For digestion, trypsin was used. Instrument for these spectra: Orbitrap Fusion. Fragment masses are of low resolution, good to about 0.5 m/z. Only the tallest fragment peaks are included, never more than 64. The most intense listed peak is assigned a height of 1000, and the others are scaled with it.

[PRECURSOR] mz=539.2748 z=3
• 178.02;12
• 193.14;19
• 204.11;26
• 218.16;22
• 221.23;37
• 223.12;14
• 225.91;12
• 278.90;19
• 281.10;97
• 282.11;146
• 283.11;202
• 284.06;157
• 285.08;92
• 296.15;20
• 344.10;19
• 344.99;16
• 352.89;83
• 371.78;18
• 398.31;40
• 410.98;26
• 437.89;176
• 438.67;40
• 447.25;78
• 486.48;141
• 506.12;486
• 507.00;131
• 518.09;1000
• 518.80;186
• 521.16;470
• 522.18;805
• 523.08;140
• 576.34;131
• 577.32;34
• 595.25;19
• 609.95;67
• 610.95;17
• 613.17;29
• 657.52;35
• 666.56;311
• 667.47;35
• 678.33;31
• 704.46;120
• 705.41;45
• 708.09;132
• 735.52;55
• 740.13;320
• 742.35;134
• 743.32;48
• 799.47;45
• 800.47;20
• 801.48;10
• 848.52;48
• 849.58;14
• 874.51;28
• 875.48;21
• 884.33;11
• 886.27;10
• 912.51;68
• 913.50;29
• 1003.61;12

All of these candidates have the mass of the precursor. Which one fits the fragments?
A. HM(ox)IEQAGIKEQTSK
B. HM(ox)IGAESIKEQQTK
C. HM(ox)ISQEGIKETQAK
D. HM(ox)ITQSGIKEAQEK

The answer is HM(ox)ISQEGIKETQAK, option C. Totals of matched b and y ions: 7 for A, 10 for B, 20 for C and 8 for D.

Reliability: 0.95
Assigned peaks: [(521.16, "b9^2"), (740.13, "y13^2"), (666.56, "y12^2"), (437.89, "y8^2"), (742.35, "b6"), (576.34, "y5"), (704.46, "y6"), (352.89, "y6^2"), (447.25, "y4"), (912.51, "b8"), (609.95, "y11^2"), (735.52, "b13^2"), (743.32, "b6 M+1"), (705.41, "y6 M+1"), (398.31, "b3"), (657.52, "y12-18^2"), (577.32, "y5 M+1"), (913.50, "b8 M+1"), (613.17, "b5"), (874.51, "y8"), (218.16, "y2"), (1003.61, "y9")]